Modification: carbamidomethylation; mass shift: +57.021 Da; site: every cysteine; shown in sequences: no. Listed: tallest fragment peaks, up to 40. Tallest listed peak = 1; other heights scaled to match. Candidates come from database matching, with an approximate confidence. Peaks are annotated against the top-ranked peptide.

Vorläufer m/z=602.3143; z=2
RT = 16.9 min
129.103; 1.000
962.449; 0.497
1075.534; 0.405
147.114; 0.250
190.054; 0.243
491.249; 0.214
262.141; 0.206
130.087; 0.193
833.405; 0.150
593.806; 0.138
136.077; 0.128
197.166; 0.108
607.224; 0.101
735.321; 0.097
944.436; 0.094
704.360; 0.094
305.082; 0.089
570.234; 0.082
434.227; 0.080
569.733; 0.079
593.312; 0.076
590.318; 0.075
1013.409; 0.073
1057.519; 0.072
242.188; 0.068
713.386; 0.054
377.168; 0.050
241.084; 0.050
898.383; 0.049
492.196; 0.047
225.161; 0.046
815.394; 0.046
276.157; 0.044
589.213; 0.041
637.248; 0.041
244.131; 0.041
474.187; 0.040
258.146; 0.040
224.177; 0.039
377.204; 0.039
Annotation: y1 at 147.114, y2 at 276.157, y3 at 377.204, y4 at 434.227, y5 at 491.249, y6 at 590.318, y7 at 704.360, y8 at 833.405, y9 at 962.449, y10 at 1075.534, b2 at 242.188, b6 at 713.386, b10 at 1057.519, y1-H2O at 129.103, y1-NH3 at 130.087, y2-H2O at 258.146, y8-H2O at 815.394, y9-H2O at 944.436, b2-H2O at 224.177, b2-NH3 at 225.161, p-H2O(2+) at 593.312, p-NH3(2+) at 593.806
Peptide candidates:
  KLEENVGGTEK (prob. 0.99)
Modified residues: none
Chemical formula: C50H86N14O20
Monoisotopic mass: 1202.6143 Da
Share of listed intensity explained: 70%
Cleavages seen: 10 of 10
Protein match: Uncharacterized protein LOC113494730 (LOC113494730, A0A7E5VL01)
Residues: 212-222

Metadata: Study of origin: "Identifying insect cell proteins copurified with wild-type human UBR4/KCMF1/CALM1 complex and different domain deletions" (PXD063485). Sampled organism(s): Trichoplusia ni. Conditions of this sample: strain: High Five cells; material: purified recombinant human UBR4/KCMF1/CALM1 complex with copurified insect proteins; extract: HisTrap affinity and size-exclusion purification. Digestion of the proteins employed trypsin. The instrument in this experiment was Orbitrap Exploris 480; ions were fragmented by HCD.